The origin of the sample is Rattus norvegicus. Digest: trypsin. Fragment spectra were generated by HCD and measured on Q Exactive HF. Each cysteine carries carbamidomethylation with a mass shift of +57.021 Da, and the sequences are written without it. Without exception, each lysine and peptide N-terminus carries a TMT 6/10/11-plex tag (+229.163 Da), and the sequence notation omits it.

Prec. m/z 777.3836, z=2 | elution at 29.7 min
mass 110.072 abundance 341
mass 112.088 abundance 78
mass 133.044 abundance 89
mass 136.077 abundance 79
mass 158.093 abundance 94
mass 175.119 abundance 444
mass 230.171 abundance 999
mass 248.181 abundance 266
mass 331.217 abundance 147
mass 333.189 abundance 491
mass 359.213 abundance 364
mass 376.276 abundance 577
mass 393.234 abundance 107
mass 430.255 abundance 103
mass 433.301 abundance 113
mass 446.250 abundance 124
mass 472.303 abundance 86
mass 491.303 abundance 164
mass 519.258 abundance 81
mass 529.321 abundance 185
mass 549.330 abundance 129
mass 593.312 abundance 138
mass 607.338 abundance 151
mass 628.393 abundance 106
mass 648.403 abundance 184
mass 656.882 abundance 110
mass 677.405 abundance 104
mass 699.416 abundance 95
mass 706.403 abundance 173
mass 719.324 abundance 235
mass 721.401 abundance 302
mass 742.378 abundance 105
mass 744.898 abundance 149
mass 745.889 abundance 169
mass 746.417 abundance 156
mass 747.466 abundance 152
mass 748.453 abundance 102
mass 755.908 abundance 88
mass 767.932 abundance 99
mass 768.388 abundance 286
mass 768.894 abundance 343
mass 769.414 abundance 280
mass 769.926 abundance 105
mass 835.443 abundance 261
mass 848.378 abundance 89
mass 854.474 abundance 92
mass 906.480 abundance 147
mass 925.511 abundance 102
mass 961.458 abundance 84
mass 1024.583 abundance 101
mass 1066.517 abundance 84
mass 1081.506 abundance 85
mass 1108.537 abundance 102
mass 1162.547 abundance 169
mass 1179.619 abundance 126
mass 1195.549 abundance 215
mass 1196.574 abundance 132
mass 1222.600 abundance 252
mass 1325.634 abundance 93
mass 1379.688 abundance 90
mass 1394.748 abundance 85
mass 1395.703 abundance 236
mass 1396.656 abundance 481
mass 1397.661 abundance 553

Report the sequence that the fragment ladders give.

Precursor m/z 777.3836, charge 2+, neutral mass 1552.753 Da.

y series | from C-terminus | start H2O + H+ (19.018):
y1 175.119: +156.101 = R
y 719.324: +544.205 = an open gap
y 848.378: +129.054 = E
y 961.458: +113.080 = L/I
y 1108.537: +147.079 = F
From the last y ion up to MH+: 445.22 = perhaps D + T, or E + S, after taking off the terminal +229.16 (order unknown)

b ladder from the N-terminus, baseline proton = 1.007:
b1 359.213: +358.206 = E with the terminal +229.16
b2 446.250: +87.037 = S
b3 593.312: +147.062 = F
b4 706.403: +113.091 = L/I
b5 835.443: +129.040 = E
b6 906.480: +71.037 = A
b7 1066.517: +160.037 = C(+57.02)

b 1066.517 plus y 175.119 differs from the neutral mass plus two protons by 313.13 = an open gap

Putting the steps together: ESFLEAC[gap 313.13]R. This is not a full sequence. L stands for leucine or isoleucine, which have the same mass.

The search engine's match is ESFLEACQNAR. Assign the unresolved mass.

QNA accounts for the 313.13 gap (calc. 313.139).
Whole peptide: calculated 1552.751 Da, measured 1552.753.

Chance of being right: 99%
Fragment ions:
112.088  immonium R-NH3
133.044  immonium C(cam)
158.093  y1-NH3
175.119  y1
230.171  whole tag
331.217  a1
359.213  b1
446.250  b2
593.312  b3
706.403  b4
719.324  y6
768.388  parent-H2O++
768.894  parent-H2O++ M+1
835.443  b5
848.378  y7
906.480  b6
961.458  y8
1066.517  b7
1108.537  y9
1195.549  y10
Likely co-fragmented peptide: YGVVVCEADTGR (2+, m/z 777.89): y3 333.189, b3 549.330, b5 747.466, b9 1222.600